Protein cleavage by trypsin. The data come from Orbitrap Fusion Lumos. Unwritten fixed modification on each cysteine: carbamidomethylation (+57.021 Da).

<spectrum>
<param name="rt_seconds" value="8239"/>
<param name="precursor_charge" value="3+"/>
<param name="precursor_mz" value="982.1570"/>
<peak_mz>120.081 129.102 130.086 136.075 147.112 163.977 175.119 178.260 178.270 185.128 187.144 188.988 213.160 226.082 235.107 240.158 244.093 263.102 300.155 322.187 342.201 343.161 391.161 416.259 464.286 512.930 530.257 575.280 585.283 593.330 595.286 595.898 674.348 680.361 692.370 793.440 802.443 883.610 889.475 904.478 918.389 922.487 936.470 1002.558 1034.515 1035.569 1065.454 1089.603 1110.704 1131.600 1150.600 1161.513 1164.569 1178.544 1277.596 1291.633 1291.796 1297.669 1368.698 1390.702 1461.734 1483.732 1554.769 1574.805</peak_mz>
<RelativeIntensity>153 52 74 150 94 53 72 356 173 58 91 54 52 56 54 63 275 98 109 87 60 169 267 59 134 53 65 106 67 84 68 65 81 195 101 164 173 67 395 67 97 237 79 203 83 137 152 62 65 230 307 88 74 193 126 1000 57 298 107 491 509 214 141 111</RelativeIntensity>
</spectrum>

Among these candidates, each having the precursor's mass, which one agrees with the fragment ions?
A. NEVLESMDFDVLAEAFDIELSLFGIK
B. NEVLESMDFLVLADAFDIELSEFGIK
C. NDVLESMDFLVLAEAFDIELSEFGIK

NEVLESMDFLVLADAFDIELSEFGIK (B). A count of matched b and y ions gives 7 for A, 21 for B and 10 for C.

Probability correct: 99%
Fragment ions: 147.112 (y1), 464.286 (y4), 593.330 (y5), 680.361 (y6), 793.440 (y7), 922.487 (y8), 1035.569 (y9), 1150.600 (y10), 1297.669 (y11), 1368.698 (y12), 1483.732 (y13), 1554.769 (y14), 244.093 (b2), 343.161 (b3), 585.283 (b5), 918.389 (b8), 1065.454 (b9), 1178.544 (b10), 1277.596 (b11), 1390.702 (b12), 1461.734 (b13), 129.102 (y1-H2O), 130.086 (y1-NH3), 904.478 (y8-H2O), 226.082 (b2-H2O), 1161.513 (b10-NH3), 185.128 (internal LA), 213.160 (internal VL), 235.107 (internal DF-CO), 263.102 (internal DF), 300.155 (internal LAD), 342.201 (internal EVL), 120.081 (immonium F)